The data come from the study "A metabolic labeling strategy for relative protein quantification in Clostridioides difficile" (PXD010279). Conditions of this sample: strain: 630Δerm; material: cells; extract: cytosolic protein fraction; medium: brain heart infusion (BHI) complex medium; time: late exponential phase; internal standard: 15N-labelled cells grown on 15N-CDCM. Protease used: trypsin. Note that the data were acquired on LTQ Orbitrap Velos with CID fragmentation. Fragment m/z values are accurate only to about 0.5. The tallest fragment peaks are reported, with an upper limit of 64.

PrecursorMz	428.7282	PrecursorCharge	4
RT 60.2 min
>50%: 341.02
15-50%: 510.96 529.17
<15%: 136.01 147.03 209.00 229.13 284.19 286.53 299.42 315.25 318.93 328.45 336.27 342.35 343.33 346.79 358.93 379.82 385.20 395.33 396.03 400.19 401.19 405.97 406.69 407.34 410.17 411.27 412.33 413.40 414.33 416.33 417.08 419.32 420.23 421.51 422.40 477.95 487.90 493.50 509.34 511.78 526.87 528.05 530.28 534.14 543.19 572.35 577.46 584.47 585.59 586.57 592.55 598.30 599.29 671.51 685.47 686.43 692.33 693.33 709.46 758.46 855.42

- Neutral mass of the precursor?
  (m/z − 1.00728) × 4 = 1710.884 Da.

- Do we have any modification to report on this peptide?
  No reportable modification.

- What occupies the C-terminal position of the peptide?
  The residue is lysine (K).

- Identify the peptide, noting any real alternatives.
  KGDEVYYVSKPLADK 99%

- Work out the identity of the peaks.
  {"y9 3+": 341.02, "y9 2+": 510.96, "b5": 529.17, "y10 2+": 592.55, "y10 3+": 395.33, "b7-H2O 2+": 419.32, "y5": 543.19, "b6": 692.33, "y7 2+": 379.82, "immonium Y": 136.01, "b6 2+": 346.79, "b5 iso1": 530.28, "y6": 671.51, "b6 iso1": 693.33, "y6 2+": 336.27, "y7": 758.46}

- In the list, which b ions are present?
  b5 and b6.

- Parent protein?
  Isoleucine--tRNA ligase (ileS, Q182V2), residues 249 to 263.

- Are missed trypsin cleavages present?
  Yes, 1: after K1.

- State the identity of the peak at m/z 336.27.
  m/z 336.27 is y6 2+: the last 6 residues (KPLADK), charge 2+.